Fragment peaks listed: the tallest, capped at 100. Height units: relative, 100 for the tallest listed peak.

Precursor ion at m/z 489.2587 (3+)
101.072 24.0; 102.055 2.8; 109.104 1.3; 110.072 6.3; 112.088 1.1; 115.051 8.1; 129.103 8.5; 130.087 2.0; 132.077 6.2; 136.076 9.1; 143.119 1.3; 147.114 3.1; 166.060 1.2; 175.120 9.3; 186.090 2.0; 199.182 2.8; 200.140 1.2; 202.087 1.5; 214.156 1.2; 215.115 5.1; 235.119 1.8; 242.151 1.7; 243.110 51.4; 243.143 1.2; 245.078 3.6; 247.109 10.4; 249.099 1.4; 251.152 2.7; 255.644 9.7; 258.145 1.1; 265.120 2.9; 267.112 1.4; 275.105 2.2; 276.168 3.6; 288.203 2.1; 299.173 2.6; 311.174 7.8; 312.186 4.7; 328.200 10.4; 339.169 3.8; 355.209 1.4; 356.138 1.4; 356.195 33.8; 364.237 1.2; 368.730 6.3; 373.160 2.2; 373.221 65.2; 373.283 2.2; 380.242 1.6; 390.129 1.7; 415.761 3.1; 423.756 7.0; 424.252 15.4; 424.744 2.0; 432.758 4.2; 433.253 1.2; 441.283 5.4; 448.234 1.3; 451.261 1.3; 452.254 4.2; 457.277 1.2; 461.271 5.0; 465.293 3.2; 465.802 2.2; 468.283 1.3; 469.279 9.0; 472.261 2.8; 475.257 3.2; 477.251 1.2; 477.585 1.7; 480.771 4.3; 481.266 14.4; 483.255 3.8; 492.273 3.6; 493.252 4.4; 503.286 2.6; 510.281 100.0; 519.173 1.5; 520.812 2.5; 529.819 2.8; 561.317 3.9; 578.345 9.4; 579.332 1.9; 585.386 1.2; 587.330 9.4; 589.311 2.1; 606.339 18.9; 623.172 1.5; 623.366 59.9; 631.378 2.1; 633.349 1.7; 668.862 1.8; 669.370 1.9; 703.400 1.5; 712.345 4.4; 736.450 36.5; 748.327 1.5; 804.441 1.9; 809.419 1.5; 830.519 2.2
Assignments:
101.072 Imm-Q
102.055 a1
129.103 y1-H2O
130.087 y1-NH3
136.076 Imm-Y
147.114 y1
243.143 y4-H2O++
258.145 y2-NH3
265.120 a2
275.105 b2-H2O
380.242 y6++
390.129 b3-H2O
415.761 y7++
465.293 y8++
483.255 prec-H2O+++
503.286 y4
519.173 b4-H2O
520.812 y9-H2O++
529.819 y9++
587.330 y10++
631.378 y5
668.862 y11++
669.370 y11++ isotope
830.519 y7
Putative peptide: EYDEVAKKEVQK
Chance of being right: 0.90
Other possibilities: -
Mods: none; Elemental formula: C64H104N16O23; Calculated monoisotopic mass: 1464.7460 Da; Error: +5.6 ppm; Cleavages seen: 9 of 11; Organism: Acididesulfobacillus acetoxydans; Observed mass: 1464.754 Da
Looks chimeric with: GGQLIHPTR [z=2] - b2 115.051, y1 175.120, b3 243.110, y2 276.168, b4 356.195, y3 373.221, b5 469.279, y4 510.281, b6 606.339, y5 623.366, y6 736.450, b8 804.441

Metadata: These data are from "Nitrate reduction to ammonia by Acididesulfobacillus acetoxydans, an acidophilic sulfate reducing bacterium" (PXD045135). Source organism: Acididesulfobacillus acetoxydans. Conditions of this sample: strain: DSM 29876; material: cells; medium: anoxic basal medium with glycerol and yeast extract; time: mid-exponential phase; treatment: nitrate as electron acceptor (20 mM nitrate). The protein sample was treated with trypsin for digestion. Instrument: Orbitrap Exploris 480; fragmentation: HCD.